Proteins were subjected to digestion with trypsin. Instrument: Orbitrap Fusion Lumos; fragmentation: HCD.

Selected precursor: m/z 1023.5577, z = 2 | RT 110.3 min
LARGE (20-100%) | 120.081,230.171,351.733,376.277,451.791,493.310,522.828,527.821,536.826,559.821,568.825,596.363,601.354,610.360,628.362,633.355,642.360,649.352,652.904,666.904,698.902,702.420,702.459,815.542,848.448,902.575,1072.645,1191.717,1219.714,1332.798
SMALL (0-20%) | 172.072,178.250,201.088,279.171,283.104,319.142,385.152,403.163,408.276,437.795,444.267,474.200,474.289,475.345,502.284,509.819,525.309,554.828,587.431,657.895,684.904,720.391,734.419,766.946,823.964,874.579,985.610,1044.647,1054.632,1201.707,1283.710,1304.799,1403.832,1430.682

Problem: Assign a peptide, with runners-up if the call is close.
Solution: (tmt)-K(tmt)DLSM(ox)SFLAENGFI
Estimated confidence: confident, 99%

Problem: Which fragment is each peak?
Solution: 279.171 (y2+), 587.431 (b1+), 702.459 (b2+), 815.542 (b3+), 902.575 (b4+), 1283.710 (b7+), 642.360 (b7++), 698.902 (b8++), 734.419 (b9++), 985.610 (b5-CH4SO+), 1072.645 (b6-CH4SO+), 1219.714 (b7-CH4SO+), 633.355 (b7-H2O++), 1332.798 (b8-CH4SO+), 1403.832 (b9-CH4SO+), 874.579 (a4+), 120.081 (imm F), 230.171 (intact tag)

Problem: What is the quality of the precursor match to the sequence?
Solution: m/z calculated: 1023.5527. Resulting error: +4.9 ppm.